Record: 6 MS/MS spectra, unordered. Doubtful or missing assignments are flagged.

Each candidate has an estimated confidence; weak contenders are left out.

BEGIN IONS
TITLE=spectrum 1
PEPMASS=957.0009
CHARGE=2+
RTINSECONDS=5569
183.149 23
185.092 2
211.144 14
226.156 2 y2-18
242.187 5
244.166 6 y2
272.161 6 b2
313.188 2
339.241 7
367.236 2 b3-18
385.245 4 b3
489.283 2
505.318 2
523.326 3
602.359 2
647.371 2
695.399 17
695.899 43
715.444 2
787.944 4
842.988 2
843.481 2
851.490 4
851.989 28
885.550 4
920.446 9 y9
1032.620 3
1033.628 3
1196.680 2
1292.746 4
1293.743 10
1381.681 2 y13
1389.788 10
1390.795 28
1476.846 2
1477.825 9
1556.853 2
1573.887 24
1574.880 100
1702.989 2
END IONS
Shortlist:
* [Carbamidomethyl]-TLLFTFNVPGSGNTYPK (confidence 40%)
* something unlisted (confidence 60%)

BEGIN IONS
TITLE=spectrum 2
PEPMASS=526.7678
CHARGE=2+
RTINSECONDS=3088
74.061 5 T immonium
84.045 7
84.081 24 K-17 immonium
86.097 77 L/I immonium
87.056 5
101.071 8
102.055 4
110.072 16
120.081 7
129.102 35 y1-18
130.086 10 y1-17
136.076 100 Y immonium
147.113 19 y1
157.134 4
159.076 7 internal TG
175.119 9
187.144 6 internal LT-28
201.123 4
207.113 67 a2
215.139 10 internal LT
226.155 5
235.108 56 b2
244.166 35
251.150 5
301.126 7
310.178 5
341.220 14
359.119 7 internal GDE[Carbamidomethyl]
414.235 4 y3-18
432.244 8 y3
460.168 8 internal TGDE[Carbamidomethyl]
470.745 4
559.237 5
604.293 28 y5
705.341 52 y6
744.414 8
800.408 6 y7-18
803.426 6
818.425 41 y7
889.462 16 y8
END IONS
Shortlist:
* YALTGDE[Carbamidomethyl]VK (confidence 70%)
* something unlisted (confidence 30%)

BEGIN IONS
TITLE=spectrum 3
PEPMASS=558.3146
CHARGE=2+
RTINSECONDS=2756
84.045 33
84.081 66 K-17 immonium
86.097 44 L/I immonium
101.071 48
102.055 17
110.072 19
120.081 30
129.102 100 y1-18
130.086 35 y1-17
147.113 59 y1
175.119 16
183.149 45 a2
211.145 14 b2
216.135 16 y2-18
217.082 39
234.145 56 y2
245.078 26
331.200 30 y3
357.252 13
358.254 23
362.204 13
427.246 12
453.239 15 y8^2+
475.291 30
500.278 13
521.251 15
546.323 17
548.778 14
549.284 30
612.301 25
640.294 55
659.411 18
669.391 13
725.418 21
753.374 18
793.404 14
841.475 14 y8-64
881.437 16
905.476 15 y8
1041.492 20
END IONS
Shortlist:
* PIKM[Oxidation]DLAPSK (confidence 55%)
* something unlisted (confidence 45%)

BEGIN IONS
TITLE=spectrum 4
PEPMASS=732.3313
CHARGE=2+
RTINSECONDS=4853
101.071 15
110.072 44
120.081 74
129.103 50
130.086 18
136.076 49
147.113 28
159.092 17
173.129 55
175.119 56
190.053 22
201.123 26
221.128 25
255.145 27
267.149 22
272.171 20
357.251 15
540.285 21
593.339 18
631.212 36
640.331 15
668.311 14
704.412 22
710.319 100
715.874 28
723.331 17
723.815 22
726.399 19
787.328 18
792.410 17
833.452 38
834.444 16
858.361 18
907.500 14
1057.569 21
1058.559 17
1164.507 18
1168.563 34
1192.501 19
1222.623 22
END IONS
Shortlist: no peptide assigned

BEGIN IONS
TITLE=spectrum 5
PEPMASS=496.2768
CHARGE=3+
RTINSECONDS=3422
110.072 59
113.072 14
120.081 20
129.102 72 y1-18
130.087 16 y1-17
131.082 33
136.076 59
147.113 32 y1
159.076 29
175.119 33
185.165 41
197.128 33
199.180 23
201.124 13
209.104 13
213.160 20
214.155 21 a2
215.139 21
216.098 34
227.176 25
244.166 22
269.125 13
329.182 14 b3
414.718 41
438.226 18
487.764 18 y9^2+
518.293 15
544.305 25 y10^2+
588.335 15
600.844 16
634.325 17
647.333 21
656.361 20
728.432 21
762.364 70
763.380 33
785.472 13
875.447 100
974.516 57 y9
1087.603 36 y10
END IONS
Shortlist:
* IQSALADIAQ[Deamidated]SQLK (confidence 20%)
* IQSALADIAQSQ[Deamidated]LK (confidence 15%)
* something unlisted (confidence 65%)
The peaks do not settle the modification site.

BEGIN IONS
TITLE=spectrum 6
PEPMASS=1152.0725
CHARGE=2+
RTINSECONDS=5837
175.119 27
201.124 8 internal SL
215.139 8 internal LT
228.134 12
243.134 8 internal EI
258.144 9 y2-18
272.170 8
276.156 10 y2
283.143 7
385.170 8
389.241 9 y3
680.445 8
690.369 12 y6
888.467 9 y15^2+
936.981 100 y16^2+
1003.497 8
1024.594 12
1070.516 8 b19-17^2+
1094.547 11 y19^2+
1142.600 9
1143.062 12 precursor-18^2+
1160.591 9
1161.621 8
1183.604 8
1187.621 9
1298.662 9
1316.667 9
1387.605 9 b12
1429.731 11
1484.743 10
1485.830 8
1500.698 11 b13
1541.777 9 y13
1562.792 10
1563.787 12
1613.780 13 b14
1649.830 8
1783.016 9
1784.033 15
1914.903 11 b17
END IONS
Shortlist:
* DSLDPSFTH[Carbamidomethyl]AMQLLTAEIEK (confidence 30%)
* DSLDPSFTHAM[Carbamidomethyl]QLLTAEIEK (confidence 5%)
* something unlisted (confidence 65%)
The peaks do not settle the modification site.

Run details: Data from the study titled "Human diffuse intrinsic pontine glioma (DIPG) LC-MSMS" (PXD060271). The sample originates from Homo sapiens. The digestion used trypsin. For these measurements the instrument was Q Exactive HF and fragmentation was done by HCD.